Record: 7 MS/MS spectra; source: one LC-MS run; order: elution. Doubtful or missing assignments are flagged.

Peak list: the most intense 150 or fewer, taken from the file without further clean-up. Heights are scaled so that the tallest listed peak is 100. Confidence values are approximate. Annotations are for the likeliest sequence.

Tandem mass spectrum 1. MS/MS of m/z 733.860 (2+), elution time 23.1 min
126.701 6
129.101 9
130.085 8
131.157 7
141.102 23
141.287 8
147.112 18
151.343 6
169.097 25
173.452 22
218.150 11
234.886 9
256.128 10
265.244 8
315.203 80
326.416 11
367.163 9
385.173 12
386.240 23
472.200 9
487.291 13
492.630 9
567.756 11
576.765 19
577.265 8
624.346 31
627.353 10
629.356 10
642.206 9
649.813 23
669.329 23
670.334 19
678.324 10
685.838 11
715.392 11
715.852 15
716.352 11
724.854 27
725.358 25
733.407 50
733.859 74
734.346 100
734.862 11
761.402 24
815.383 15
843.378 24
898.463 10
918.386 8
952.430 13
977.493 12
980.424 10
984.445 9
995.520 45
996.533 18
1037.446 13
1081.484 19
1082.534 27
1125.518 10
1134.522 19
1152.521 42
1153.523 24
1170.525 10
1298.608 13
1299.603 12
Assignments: 129.101 = y(1)-H2O | 130.085 = y(1)-NH3 | 141.102 = a(2) | 147.112 = y(1) | 169.097 = b(2) | 218.150 = y(2) | 256.128 = b(3) | 315.203 = y(3) | 367.163 = b(4)-H2O | 385.173 = b(4) | 386.240 = y(4) | 472.200 = b(5) | 487.291 = y(5) | 567.756 = b(11)-H2O++ | 576.765 = b(11)++ | 577.265 = b(11)++ isotope | 624.346 = y(6) | 649.813 = y(12)++ | 724.854 = precursor-H2O++ | 725.358 = precursor-H2O++ isotope | 733.859 = precursor++ | 761.402 = y(7) | 815.383 = a(8) | 843.378 = b(8) | 898.463 = y(8) | 977.493 = y(9)-H2O | 980.424 = b(9) | 995.520 = y(9) | 1081.484 = b(10) | 1082.534 = y(10) | 1134.522 = b(11)-H2O | 1152.521 = b(11) | 1153.523 = b(11) isotope | 1298.608 = y(12) | 1299.603 = y(12) isotope
Candidate: PASESPHHHTAPAK (99%)
Modified residues: none
Molecular formula: C63H95N21O20
Intensity explained: 62%
Source protein: Cystathionine beta-synthase (CBS, P35520)
Location: 59-72

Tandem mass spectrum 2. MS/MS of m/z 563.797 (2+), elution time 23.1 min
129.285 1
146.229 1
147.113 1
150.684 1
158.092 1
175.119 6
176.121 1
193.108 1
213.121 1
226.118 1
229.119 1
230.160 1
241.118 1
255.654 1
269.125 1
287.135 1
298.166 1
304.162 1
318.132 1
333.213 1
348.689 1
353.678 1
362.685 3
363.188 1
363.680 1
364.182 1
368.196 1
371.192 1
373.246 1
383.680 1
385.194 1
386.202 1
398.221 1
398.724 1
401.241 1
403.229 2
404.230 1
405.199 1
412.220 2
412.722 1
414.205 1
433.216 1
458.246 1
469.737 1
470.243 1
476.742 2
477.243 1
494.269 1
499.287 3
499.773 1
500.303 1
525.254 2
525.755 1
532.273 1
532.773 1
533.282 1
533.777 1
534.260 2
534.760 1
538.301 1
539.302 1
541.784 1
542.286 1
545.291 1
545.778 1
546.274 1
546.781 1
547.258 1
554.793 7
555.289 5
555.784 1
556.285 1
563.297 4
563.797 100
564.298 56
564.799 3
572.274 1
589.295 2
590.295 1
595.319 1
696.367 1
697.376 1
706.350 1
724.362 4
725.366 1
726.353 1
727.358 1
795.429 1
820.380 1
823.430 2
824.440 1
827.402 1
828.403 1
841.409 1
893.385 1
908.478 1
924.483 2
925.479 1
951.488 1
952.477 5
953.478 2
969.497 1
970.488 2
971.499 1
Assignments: 158.092 = y(1)-NH3 | 175.119 = y(1) | 176.121 = y(1) isotope | 229.119 = internal EV | 287.135 = y(2)-NH3 | 298.166 = b(5)++ | 304.162 = y(2) | 353.678 = b(6)-H2O++ | 362.685 = b(6)++ | 363.188 = b(6)++ isotope | 363.680 = y(6)++ | 364.182 = y(6)++ isotope | 373.246 = a(3) | 386.202 = y(3)-NH3 | 401.241 = b(3) | 403.229 = y(3) | 404.230 = y(3) isotope | 405.199 = y(7)-H2O++ | 412.220 = b(7)++ | 412.722 = b(7)++ isotope | 414.205 = y(7)++ | 476.742 = b(8)++ | 477.243 = b(8)++ isotope | 532.273 = y(4) | 538.301 = b(4) | 539.302 = b(4) isotope | 554.793 = precursor-H2O++ | 563.797 = precursor++ | 564.298 = precursor++ isotope | 564.799 = precursor++ 2nd isotope | 572.274 = y(5)-NH3 | 589.295 = y(5) | 590.295 = y(5) isotope | 595.319 = b(5) | 696.367 = a(6) | 697.376 = a(6) isotope | 706.350 = b(6)-H2O | 724.362 = b(6) | 725.366 = b(6) isotope | 726.353 = y(6) | 727.358 = y(6) isotope | 823.430 = b(7) | 824.440 = b(7) isotope | 827.402 = y(7) | 828.403 = y(7) isotope | 924.483 = a(8) | 925.479 = a(8) isotope | 952.477 = b(8) | 953.478 = b(8) isotope
Candidate: EK[+42.0470]THGEVER (90%)
Modified residues: trimethylation on K2
Molecular formula: C47H79N15O17
Intensity explained: 84%
Source protein: Transitional endoplasmic reticulum ATPase (VCP, P55072)
Location: 314-322

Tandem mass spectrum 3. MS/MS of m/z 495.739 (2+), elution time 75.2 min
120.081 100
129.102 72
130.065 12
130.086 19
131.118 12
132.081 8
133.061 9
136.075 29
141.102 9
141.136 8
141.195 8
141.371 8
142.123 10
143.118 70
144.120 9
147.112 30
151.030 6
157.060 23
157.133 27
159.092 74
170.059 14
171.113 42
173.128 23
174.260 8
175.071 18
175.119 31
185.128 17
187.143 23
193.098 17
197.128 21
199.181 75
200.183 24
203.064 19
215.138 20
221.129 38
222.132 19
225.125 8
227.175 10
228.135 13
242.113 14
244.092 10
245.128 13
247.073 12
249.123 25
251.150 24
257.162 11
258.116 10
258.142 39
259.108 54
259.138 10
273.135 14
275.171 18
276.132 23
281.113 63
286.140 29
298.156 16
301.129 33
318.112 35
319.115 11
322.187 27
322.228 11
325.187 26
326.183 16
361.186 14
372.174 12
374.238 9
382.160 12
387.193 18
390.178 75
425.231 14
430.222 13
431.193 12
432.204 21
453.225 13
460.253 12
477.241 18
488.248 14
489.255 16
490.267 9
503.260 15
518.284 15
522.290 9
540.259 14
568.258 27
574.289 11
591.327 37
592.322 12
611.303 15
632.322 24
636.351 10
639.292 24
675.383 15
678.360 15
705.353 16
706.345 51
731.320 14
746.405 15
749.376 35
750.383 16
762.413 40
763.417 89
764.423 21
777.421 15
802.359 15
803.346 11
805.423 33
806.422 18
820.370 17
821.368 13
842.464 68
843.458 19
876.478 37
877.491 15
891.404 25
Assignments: 136.075 = Imm-Y | 143.118 = a(2) | 144.120 = a(2) isotope | 171.113 = b(2) | 258.142 = a(3) | 286.140 = b(3) | 390.178 = y(3) | 503.260 = y(4) | 802.359 = y(7)-H2O | 820.370 = y(7) | 821.368 = y(7) isotope | 891.404 = y(8)
Candidate: VADMALHYA (85%); else something else (15%)
Modified residues: none
Molecular formula: C44H67N11O13S
Intensity explained: 14%
Source protein: T-complex protein 1 subunit theta (CCT8, P50990)
Location: 297-305

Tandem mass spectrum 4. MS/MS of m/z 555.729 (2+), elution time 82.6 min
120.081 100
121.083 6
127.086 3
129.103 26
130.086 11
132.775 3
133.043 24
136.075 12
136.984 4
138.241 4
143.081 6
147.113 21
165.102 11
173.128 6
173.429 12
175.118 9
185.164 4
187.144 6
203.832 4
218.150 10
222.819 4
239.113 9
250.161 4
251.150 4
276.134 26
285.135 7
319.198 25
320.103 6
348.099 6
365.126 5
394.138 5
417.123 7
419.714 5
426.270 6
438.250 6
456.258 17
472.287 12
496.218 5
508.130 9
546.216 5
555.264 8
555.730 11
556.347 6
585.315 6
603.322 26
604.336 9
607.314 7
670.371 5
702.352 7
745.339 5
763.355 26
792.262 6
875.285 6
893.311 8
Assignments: 120.081 = Imm-F | 121.083 = Imm-F isotope | 129.103 = y(1)-H2O | 130.086 = y(1)-NH3 | 133.043 = Imm-C(cam) | 147.113 = y(1) | 218.150 = y(2) | 239.113 = internal HT | 285.135 = internal FH | 319.198 = y(3) | 320.103 = a(3) | 348.099 = b(3) | 365.126 = internal GFC[+57.0215] | 438.250 = y(4)-H2O | 456.258 = y(4) | 508.130 = b(4) | 546.216 = internal C[+57.0215]FHT | 555.730 = precursor++ | 585.315 = y(5)-H2O | 603.322 = y(5) | 745.339 = y(6)-H2O | 763.355 = y(6) | 792.262 = b(6) | 875.285 = b(7)-H2O | 893.311 = b(7)
Candidate: C[+39.9949]GFC[+57.0215]FHTAK (70%); else something else (30%)

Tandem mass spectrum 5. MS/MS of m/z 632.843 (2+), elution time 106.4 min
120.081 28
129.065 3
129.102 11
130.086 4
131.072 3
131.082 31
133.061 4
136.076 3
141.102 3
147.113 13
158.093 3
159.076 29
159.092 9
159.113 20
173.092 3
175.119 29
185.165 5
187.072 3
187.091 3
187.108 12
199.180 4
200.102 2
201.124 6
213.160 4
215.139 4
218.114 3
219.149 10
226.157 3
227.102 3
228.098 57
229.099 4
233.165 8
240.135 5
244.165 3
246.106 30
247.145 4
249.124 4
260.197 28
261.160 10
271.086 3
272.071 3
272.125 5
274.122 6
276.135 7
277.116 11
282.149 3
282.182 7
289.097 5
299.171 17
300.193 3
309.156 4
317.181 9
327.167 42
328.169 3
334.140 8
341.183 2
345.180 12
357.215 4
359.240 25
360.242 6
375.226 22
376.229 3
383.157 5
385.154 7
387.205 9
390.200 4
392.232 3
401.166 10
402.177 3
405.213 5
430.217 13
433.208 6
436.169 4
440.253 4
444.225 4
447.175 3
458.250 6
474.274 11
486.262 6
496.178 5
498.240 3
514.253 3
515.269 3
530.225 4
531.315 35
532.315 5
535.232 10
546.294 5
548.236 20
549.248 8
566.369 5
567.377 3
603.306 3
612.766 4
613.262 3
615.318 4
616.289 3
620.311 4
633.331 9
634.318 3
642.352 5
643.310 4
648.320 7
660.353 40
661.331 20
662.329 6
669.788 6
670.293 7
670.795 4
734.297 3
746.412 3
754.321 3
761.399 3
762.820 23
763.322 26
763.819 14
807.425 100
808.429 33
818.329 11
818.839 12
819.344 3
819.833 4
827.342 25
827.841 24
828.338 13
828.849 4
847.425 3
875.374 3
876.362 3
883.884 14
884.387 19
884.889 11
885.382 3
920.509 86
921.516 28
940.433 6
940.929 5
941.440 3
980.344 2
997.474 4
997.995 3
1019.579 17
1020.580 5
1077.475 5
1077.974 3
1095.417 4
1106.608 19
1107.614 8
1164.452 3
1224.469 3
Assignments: 120.081 = Imm-F | 129.102 = y(1)-H2O | 130.086 = y(1)-NH3 | 131.082 = a(2) | 147.113 = y(1) | 159.076 = b(2) | 159.113 = internal SV-CO | 185.165 = internal VI-CO | 187.072 = internal EG | 187.108 = internal SV | 213.160 = internal VI | 218.114 = a(3) | 228.098 = b(3)-H2O | 229.099 = b(3)-H2O isotope | 233.165 = internal IF-CO | 246.106 = b(3) | 249.124 = internal FE-CO | 260.197 = y(2) | 261.160 = internal IF | 272.125 = internal GVD | 277.116 = internal FE | 282.182 = internal SVI-H2O | 300.193 = internal SVI | 317.181 = a(4) | 327.167 = b(4)-H2O | 328.169 = b(4)-H2O isotope | 334.140 = internal FEG | 345.180 = b(4) | 357.215 = y(3)-H2O | 375.226 = y(3) | 376.229 = y(3) isotope | 390.200 = internal IFE | 401.166 = internal EGVD | 433.208 = internal FEGV | 440.253 = b(5)-H2O | 531.315 = y(5) | 532.315 = y(5) isotope | 642.352 = y(6)-H2O | 660.353 = y(6) | 807.425 = y(7) | 808.429 = y(7) isotope | 920.509 = y(8) | 921.516 = y(8) isotope | 1019.579 = y(9) | 1020.580 = y(9) isotope | 1106.608 = y(10) | 1107.614 = y(10) isotope
Candidate: SASVIFEGVDIK (99%)
Modified residues: none
Molecular formula: C57H93N13O19
Intensity explained: 55%
Source protein: Sterol-4-alpha-carboxylate 3-dehydrogenase, decarboxylating (NSDHL, Q15738)
Location: 145-156

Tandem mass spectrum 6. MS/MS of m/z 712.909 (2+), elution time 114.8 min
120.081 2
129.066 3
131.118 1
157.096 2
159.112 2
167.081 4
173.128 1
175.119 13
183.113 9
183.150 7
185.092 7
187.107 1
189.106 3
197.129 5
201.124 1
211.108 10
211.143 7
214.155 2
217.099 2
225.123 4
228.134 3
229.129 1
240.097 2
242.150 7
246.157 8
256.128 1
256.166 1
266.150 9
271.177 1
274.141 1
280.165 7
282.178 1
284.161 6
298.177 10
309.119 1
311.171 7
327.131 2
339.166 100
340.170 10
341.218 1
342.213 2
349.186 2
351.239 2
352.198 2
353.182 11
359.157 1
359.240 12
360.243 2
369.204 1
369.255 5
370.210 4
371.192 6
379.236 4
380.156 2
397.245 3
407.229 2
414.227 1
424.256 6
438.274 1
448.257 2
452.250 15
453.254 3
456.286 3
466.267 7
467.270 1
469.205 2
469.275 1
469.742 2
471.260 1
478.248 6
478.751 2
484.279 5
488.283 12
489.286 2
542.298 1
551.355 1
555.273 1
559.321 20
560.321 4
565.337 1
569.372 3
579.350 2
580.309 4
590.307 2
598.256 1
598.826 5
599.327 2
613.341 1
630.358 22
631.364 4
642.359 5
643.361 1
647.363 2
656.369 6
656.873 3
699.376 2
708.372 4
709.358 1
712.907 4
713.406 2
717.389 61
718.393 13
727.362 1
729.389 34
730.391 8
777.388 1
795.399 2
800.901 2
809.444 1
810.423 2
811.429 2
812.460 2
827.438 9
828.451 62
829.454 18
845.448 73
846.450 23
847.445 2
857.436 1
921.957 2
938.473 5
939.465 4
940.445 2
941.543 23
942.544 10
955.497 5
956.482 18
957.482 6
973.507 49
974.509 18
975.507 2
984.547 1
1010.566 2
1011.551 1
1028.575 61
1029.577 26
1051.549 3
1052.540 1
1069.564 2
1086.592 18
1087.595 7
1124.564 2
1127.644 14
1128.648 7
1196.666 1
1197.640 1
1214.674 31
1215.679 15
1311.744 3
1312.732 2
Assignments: 175.119 = y(1) | 183.150 = a(2) | 211.143 = b(2) | 256.128 = internal SVS-H2O | 266.150 = internal PSV-H2O | 271.177 = y(2)-NH3 | 274.141 = internal SVS | 280.165 = b(3)-H2O | 284.161 = internal PSV | 298.177 = b(3) | 371.192 = internal PSVS | 379.236 = b(4)-H2O | 397.245 = b(4) | 466.267 = b(5)-H2O | 467.270 = b(5)-H2O isotope | 484.279 = b(5) | 579.350 = b(6)-H2O | 642.359 = y(6) | 643.361 = y(6) isotope | 647.363 = y(13)-H2O++ | 656.369 = y(13)++ | 656.873 = y(13)++ isotope | 712.907 = precursor++ | 713.406 = precursor++ isotope | 729.389 = y(7) | 730.391 = y(7) isotope | 811.429 = y(8)-NH3 | 828.451 = y(8) | 829.454 = y(8) isotope | 941.543 = y(9) | 942.544 = y(9) isotope | 1010.566 = y(10)-H2O | 1011.551 = y(10)-NH3 | 1028.575 = y(10) | 1029.577 = y(10) isotope | 1127.644 = y(11) | 1128.648 = y(11) isotope | 1196.666 = y(12)-H2O | 1197.640 = y(12)-NH3 | 1214.674 = y(12) | 1215.679 = y(12) isotope
Candidate: LPSVSIVSN[-17.0265]GSLIR (70%); else something else (30%)

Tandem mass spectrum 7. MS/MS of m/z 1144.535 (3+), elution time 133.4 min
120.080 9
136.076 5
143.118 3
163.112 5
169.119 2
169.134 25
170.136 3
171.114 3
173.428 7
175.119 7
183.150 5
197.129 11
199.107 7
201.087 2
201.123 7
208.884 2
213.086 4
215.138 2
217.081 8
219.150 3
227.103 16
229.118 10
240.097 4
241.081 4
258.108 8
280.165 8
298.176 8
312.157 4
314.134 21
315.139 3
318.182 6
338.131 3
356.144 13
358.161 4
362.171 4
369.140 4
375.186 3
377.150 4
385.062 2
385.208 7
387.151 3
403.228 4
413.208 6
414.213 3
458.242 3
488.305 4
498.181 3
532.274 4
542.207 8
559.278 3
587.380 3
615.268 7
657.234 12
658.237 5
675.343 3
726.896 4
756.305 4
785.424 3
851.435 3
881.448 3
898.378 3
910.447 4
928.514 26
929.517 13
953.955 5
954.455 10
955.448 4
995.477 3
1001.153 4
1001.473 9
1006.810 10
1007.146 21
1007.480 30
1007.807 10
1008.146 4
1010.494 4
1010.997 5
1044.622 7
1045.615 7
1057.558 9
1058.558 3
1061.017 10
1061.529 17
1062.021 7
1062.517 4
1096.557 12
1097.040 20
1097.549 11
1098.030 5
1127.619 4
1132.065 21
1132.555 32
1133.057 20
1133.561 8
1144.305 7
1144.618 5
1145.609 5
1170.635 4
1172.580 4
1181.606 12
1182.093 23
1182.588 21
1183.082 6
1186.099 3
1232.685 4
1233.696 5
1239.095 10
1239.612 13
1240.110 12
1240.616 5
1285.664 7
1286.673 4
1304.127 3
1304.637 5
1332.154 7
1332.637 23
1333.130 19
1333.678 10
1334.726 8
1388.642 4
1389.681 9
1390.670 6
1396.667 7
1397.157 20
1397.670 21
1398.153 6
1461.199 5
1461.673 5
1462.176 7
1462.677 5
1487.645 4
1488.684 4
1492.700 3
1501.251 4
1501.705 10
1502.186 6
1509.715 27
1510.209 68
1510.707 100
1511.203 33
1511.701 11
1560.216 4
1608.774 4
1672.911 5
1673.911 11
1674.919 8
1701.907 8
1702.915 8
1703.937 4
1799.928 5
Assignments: 175.119 = y(1) | 217.081 = b(2) | 312.157 = internal DPV | 314.134 = b(3) | 315.139 = b(3) isotope | 385.208 = a(4) | 413.208 = b(4) | 414.213 = b(4) isotope | 954.455 = y(16)++ | 1061.529 = y(18)++ | 1097.040 = y(19)++ | 1097.549 = y(19)++ isotope | 1132.555 = y(20)++ | 1133.057 = y(20)++ isotope | 1133.561 = y(20)++ 2nd isotope | 1182.093 = y(21)++ | 1182.588 = y(21)++ isotope | 1183.082 = y(21)++ 2nd isotope | 1239.612 = y(22)++ | 1240.110 = y(22)++ isotope | 1240.616 = y(22)++ 2nd isotope | 1304.127 = y(23)++ | 1304.637 = y(23)++ isotope | 1332.637 = y(24)++ | 1333.130 = y(24)++ isotope | 1388.642 = y(25)-NH3++ | 1397.157 = y(25)++ | 1397.670 = y(25)++ isotope | 1461.673 = y(26)++ | 1462.176 = y(26)++ isotope | 1462.677 = y(26)++ 2nd isotope | 1501.705 = y(12)-H2O | 1510.209 = y(27)++ | 1510.707 = y(27)++ isotope | 1511.203 = y(27)++ 2nd isotope | 1511.701 = y(27)++ 3rd isotope
Candidate: TDPVPEEGEDVAATISATETLSEEEQ[+0.9840]EELRR (40%); else something else (60%)

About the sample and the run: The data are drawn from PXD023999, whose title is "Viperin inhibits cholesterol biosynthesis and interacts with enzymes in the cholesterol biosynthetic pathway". This one is from Homo sapiens. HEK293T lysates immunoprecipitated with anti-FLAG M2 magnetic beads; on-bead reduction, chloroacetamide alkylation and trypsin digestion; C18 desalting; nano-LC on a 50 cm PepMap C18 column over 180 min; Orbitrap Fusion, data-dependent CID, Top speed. Sample conditions: strain: HEK293T; material: cells; genotype: 3x-FLAG-viperin overexpression; treatment: anti-FLAG pull-down; extract: anti-FLAG immunoprecipitation. Peptides were produced with trypsin as the protease. MS/MS on Orbitrap Fusion, fragmentation by HCD.